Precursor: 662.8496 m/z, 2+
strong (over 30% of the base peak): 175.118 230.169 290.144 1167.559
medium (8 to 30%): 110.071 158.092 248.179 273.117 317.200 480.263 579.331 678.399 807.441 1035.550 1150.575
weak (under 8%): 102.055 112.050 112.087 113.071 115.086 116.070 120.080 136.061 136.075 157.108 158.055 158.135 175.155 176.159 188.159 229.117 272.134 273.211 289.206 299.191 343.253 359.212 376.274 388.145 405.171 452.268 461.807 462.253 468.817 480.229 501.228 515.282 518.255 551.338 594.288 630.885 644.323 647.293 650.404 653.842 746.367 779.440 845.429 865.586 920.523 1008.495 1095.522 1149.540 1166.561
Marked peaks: {"175.118": "y_1 +R", "290.144": "y_2 +D", "405.171": "y_3 +D", "518.255": "y_4 +L", "647.293": "y_5 +E", "746.367": "y_6 +V", "845.429": "y_7 +V", "1008.495": "y_8 +Y", "317.200": "b_1 +[+229.1629]-S", "480.263": "b_2 +Y", "579.331": "b_3 +V", "678.399": "b_4 +V", "807.441": "b_5 +E", "920.523": "b_6 +L", "1035.550": "b_7 +D", "1150.575": "b_8 +D", "157.108": "y_1-18", "158.092": "y_1-17", "272.134": "y_2-18", "273.117": "y_2-17", "388.145": "y_3-17", "501.228": "y_4-17", "462.253": "b_2-18", "289.206": "a_1", "452.268": "a_2", "551.338": "a_3", "650.404": "a_4", "653.842": "precursor-18(2+)", "229.117": "VE internal", "102.055": "imm. E", "112.087": "imm. R-17", "136.075": "imm. Y", "230.169": "tag ion"}
Proposed peptides: {"[+229.1629]-SYVVELDDR": "confident, 99%"}
Monoisotopic mass: 1323.6873 Da
Error: -2.0 ppm
Matched intensity: 76%
Bonds covered: 8 of 8
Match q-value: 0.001
Protein match: Thioredoxin domain-containing protein (NEMVEDRAFT_v1g242699, A7S406)
Location: 25-33
Organism: Nematostella vectensis
Cleavage: one end was not made by the enzyme
Stretches of unproven order: none

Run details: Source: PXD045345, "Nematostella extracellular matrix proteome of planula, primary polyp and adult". The sample material stems from Nematostella vectensis. The proteins underwent trypsin digestion. The data come from Q Exactive.